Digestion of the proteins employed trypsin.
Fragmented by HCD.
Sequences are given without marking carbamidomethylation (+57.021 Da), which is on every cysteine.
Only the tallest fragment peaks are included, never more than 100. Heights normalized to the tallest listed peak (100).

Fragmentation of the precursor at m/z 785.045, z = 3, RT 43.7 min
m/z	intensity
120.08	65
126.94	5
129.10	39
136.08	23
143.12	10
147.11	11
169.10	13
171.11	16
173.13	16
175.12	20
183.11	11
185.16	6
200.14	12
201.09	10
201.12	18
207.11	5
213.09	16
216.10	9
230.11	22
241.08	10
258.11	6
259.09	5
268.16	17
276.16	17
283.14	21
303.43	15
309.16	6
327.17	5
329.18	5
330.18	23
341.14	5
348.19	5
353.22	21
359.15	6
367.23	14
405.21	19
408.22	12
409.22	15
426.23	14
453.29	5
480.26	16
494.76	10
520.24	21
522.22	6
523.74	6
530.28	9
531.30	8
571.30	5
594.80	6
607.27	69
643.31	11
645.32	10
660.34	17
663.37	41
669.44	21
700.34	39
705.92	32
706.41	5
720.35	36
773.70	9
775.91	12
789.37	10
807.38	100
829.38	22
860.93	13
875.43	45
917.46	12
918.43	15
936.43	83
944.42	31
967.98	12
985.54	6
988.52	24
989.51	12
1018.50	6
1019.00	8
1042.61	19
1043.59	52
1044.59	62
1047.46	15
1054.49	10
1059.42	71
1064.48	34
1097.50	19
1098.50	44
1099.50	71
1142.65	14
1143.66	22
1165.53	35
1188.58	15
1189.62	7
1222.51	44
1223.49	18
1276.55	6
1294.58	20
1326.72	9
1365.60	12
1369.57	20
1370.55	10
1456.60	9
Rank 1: AKAM[Oxidation]LESQLAETQESLSDETR, probability 0.99
PTMs: oxidation on M4 | Chemical formula: C95H161N27O40S | Calculated monoisotopic mass: 2352.1115 Da | Intensity explained: 38% | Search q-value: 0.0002
Marked peaks:
175.12: y1
276.16: y2
405.21: y3
520.24: y4
607.27: y5
720.35: y6
807.38: y7
936.43: y8
1064.48: y9
1165.53: y10
1294.58: y11
1365.60: y12
200.14: b2
531.30: b5
660.34: b6
875.43: b8
988.52: b9
494.76: b9 2+
530.28: b10 2+
1188.58: b11
594.80: b11 2+
645.32: b12 2+
789.37: y7-H2O
918.43: y8-H2O
1047.46: y9-NH3
523.74: y9-H2O 2+
1276.55: y11-H2O
183.11: b2-NH3
643.31: b6-NH3
700.34: b13-H2O 2+
329.18: int SQL
341.14: int ETQ-H2O
359.15: int ETQ